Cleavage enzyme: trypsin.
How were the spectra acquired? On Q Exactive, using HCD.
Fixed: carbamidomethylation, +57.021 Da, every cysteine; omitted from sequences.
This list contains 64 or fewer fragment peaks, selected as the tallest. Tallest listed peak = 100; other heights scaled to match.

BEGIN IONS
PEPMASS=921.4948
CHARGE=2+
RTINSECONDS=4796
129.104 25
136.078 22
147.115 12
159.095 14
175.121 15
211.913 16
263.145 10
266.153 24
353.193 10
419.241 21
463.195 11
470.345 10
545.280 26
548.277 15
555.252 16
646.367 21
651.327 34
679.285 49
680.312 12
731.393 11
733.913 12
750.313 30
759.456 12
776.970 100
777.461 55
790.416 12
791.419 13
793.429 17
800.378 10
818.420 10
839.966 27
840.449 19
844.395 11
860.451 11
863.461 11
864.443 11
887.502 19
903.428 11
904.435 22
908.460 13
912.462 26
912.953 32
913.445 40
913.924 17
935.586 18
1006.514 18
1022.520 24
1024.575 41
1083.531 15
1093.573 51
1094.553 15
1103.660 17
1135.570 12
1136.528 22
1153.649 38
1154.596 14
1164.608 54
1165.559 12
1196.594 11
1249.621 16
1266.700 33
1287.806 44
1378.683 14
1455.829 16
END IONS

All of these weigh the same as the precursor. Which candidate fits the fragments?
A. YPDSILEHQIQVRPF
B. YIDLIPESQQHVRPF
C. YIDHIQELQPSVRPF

Answer: A
Ion types: b and y; matched: 11 for A, 2 for B and 2 for C.

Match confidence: 99%
Ion assignments: imm Y = 136.078 | y3 = 419.241 | y5 = 646.367 | y12²⁺ = 733.913 | y6 = 759.456 | b13²⁺ = 790.416 | y13²⁺ = 791.419 | b7-H2O = 800.378 | y7 = 887.502 | precursor-H2O²⁺ = 912.462 | precursor-NH3²⁺ = 912.953 | y8 = 1024.575 | b9 = 1083.531 | b10 = 1196.594 | y10 = 1266.700